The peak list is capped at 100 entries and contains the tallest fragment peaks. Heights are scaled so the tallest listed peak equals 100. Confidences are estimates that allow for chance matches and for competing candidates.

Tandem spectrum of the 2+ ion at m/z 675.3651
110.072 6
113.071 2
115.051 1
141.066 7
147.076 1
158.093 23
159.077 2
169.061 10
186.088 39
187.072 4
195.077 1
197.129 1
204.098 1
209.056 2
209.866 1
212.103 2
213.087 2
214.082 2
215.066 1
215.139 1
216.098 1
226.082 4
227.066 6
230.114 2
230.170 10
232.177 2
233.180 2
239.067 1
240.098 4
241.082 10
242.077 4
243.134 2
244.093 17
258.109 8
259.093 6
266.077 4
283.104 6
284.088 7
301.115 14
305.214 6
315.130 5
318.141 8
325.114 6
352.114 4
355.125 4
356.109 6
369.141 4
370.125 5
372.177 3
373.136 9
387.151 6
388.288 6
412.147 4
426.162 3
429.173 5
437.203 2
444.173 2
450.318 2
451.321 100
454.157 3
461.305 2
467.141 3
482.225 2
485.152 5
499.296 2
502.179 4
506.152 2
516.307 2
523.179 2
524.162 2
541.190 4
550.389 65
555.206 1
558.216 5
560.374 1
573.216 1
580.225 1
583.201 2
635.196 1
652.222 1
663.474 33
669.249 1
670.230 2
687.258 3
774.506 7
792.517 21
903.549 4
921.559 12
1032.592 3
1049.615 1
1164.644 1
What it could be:
- NADQEELVK[TMTpro]	0.99
PTMs: a TMTpro tag on K9
Chemical formula: C51[13C]7H97N13[15N]2O21
Calculated mass: 1348.7159 Da
Precursor error: -0.2 ppm
Cleavages seen: 7 of 8
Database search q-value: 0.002
Protein: Collagen alpha-3(VI) chain (COL6A3, P12111)
Protein positions: 1372-1380
Neutral mass: 1348.716 Da
Peak identities: y1 451.321, y2 550.389, b2 186.088, y3 663.474, a2 158.093, y4 792.517, internal-DQ 244.093, b3 301.115, y5 921.559, b2-17 169.061, internal-EE-18 241.082, internal-DQE 373.136, internal-QE 258.109, b3-17 284.088, y4-18 774.506, whole tag 305.214, internal-EE 259.093, b3-18 283.104, internal-QEE 387.151, b4 429.173, internal-ADQ 315.130, b5 558.216, internal-AD 187.072, internal-DQEE 502.179, internal-QEE-18 369.141, b5-17 541.190, b4-17 412.147, internal-DQE-18 355.125, y5-18 903.549, internal-QE-18 240.098, y6-17 1032.592, internal-EEL 372.177, b6 687.258, internal-QE-28 230.114, b6-17 670.230, internal-EL 243.134, internal-ADQE 444.173, internal-AD-28 159.077, y6-18^2 516.307, internal-DQ-28 216.098, internal-EL-28 215.139, y6 1049.615, b6-18 669.249, y7 1164.644

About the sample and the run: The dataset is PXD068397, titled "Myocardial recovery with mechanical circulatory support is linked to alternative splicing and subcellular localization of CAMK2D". The origin of the sample is Homo sapiens. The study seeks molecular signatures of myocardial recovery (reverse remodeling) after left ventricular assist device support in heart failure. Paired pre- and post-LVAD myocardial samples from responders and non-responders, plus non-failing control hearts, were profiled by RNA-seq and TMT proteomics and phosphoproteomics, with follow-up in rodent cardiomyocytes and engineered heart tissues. Proteolysis: trypsin. The experiment used Q Exactive HF-X as its mass spectrometer. These are deconvoluted peaks, so an ion of higher charge, the precursor included, can appear at its 1+ m/z.